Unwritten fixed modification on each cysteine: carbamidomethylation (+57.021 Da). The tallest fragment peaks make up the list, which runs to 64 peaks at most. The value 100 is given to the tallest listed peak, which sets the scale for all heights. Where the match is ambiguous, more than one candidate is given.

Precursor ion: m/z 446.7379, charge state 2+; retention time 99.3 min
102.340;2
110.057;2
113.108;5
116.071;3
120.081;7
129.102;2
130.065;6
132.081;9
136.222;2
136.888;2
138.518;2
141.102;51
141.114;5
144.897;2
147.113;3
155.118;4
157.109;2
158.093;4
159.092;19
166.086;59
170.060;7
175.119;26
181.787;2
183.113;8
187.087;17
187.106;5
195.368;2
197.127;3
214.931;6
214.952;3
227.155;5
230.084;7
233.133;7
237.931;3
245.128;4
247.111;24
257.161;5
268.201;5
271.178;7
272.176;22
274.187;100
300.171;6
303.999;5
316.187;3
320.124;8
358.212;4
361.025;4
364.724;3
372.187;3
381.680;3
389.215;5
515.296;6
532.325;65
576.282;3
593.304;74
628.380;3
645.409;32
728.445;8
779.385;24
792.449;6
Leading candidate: LWGFDVR
Confidence: almost certain, 99%
Lower-ranked matches: none
Modifications: none; Calculated monoisotopic mass: 891.4603 Da; Precursor mass error: +1.1 ppm; Share of listed intensity explained: 43%; Cleavages seen: 5 of 6; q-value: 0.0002; Neutral mass: 891.461 Da; Residues the ladder does not order: G3-F4
Matched peaks: [(120.081, "imm. F"), (157.109, "y1-18"), (158.093, "y1-17"), (159.092, "imm. W"), (175.119, "y1"), (257.161, "y2-17"), (272.176, "a2"), (274.187, "y2"), (300.171, "b2"), (320.124, "int GFD"), (372.187, "y3-17"), (381.680, "y6-17^2"), (389.215, "y3"), (576.282, "y5-17"), (593.304, "y5"), (779.385, "y6")]

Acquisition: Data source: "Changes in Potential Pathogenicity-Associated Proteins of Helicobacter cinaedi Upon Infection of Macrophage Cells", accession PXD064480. The origin of the sample is Helicobacter cinaedi CCUG 18818 = ATCC BAA-847. Sample conditions: strain: ATCC BAA-847. Peptides were generated by digestion with trypsin. Recorded on Q Exactive HF.